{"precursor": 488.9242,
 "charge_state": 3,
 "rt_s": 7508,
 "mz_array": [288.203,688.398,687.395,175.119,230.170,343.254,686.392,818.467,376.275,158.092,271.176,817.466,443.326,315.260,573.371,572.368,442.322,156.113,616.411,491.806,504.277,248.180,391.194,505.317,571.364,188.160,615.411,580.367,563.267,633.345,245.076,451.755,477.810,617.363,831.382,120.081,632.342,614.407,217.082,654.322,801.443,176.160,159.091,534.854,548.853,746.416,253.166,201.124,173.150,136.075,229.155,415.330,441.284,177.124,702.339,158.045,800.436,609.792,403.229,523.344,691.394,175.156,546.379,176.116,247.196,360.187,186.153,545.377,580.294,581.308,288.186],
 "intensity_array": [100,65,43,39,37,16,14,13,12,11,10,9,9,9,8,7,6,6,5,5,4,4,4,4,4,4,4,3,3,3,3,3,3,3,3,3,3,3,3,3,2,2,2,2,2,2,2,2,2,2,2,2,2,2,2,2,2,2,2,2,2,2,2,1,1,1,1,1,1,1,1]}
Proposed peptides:
1) [TMT6plex]-W[Dioxidation]DRELISER: tentative, 40%
Observed mass: 1463.751 Da
Ion assignments: 175.119 -> y1; 391.194 -> y3; 504.277 -> y4; 617.363 -> y5; 451.755 -> y7++; 563.267 -> b2; 360.187 -> b3++; 581.308 -> b7++; 158.092 -> y1-NH3; 702.339 -> b3-NH3; 831.382 -> b4-NH3; 159.091 -> imm. W; 230.170 -> tag ion

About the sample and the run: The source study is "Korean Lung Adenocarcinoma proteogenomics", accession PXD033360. The sample was taken from Homo sapiens. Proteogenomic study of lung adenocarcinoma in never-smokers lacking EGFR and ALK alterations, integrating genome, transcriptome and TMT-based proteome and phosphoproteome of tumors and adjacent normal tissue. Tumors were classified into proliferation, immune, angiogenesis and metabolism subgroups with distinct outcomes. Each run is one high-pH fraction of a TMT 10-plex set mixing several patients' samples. Recorded for this sample: material: lung tissue; clinical group: never-smoker lung adenocarcinoma without EGFR or ALK alteration; extract: tryptic peptides, high-pH reversed-phase fraction, global proteome; fraction: 9. The digesting enzyme was trypsin. Acquisition details: instrument Q Exactive, fragmentation HCD.